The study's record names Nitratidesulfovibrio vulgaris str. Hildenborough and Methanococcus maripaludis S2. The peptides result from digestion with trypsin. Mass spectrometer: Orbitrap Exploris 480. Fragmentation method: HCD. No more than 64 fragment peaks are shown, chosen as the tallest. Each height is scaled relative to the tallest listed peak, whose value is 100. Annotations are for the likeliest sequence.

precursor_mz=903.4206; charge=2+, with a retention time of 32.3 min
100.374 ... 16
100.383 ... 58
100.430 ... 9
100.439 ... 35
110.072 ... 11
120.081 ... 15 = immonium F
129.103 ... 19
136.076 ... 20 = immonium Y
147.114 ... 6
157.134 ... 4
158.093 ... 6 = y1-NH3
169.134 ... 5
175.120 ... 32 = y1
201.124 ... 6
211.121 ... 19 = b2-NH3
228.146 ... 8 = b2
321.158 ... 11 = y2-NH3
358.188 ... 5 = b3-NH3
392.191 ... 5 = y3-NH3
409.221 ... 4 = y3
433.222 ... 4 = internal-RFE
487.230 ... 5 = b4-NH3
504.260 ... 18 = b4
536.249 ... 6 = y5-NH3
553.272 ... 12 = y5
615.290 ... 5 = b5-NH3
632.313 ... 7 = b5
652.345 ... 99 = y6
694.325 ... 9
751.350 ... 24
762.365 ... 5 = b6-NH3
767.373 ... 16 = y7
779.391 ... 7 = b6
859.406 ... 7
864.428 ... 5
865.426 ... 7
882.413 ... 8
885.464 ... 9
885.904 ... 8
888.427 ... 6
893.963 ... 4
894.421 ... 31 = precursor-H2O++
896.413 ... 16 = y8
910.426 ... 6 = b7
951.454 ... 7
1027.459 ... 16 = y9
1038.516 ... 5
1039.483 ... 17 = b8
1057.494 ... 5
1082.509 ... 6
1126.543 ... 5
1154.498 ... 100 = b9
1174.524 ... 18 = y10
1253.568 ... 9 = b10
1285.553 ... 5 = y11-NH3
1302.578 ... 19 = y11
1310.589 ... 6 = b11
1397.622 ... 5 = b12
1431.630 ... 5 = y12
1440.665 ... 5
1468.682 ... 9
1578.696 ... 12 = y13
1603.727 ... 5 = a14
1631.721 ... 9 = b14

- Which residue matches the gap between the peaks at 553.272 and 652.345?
  The difference is 99.073, which corresponds to valine (V), residue mass 99.068.

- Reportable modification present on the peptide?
  No, none to report.

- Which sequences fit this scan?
    ARFEQFMEDVGSAYR - 99%

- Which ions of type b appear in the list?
  b2, b4, b5, b6, b7, b8, b9, b10, b11, b12 and b14.